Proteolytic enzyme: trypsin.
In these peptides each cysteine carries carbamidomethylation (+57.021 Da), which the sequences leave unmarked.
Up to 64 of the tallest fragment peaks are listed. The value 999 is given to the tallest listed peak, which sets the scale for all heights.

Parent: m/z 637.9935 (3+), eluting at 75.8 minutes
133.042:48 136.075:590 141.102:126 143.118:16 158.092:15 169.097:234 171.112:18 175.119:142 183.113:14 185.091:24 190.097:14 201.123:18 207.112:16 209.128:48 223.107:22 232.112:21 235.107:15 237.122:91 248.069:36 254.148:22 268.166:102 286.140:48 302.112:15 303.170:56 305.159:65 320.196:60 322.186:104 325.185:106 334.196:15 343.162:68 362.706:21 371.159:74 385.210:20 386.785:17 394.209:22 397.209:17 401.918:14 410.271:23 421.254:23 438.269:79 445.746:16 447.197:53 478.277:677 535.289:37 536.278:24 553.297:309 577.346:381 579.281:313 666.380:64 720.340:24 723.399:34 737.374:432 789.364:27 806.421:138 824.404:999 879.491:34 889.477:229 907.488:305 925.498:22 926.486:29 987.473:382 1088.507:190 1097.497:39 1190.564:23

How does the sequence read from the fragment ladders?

From precursor m/z 637.9935 and charge 3+, the neutral mass comes to 1910.959 Da.

y ions in order from the C-terminus, measured from water plus a proton (19.018):
y1 175.119: +156.101 = R
y2 322.186: +147.067 = F
y3 421.254: +99.068 = V
y4 478.277: +57.023 = G
y5 577.346: +99.069 = V
y6 737.374: +160.028 = C(+57.02)
y7 824.404: +87.030 = S
y8 987.473: +163.069 = Y
y9 1088.507: +101.034 = T
From the final y ion to the full peptide (MH+): 823.46 = unidentified residues

In the b series, reading runs from the N-terminus and begins at a proton (1.007):
b2 169.097: +168.090 = perhaps A + P (order unknown)
b3 268.166: +99.069 = V
b4 325.185: +57.019 = G
b5 438.269: +113.084 = L/I
b6 553.297: +115.028 = D
b7 666.380: +113.083 = L/I
b8 723.399: +57.019 = G
b10 925.498: +202.099 = a mass that would fit T + T

b 723.399 plus y 1088.507 differs from the neutral mass plus two protons by 101.07 = T

Partial sequence: {168.090}VGLDLGTTYSCVGVFR. Any L could be I.

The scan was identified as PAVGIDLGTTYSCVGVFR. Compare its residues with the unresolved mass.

PA weighs 168.090, for the gap of 168.090.
Peptide mass: 1910.956 Da (calculated).

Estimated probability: 99%
Fragment matches: [(175.119, "y1"), (322.186, "y2"), (421.254, "y3"), (478.277, "y4"), (577.346, "y5"), (737.374, "y6"), (824.404, "y7"), (987.473, "y8"), (1088.507, "y9"), (169.097, "b2"), (268.166, "b3"), (325.185, "b4"), (438.269, "b5"), (553.297, "b6"), (666.380, "b7"), (723.399, "b8"), (925.498, "b10"), (158.092, "y1-NH3"), (305.159, "y2-NH3"), (720.340, "y6-NH3"), (535.289, "b6-H2O"), (907.488, "b10-H2O"), (141.102, "a2"), (143.118, "internal AV-CO"), (171.112, "internal AV"), (248.069, "internal SC"), (286.140, "internal GID"), (385.210, "internal VGID"), (133.042, "C(cam) immonium"), (136.075, "Y immonium")]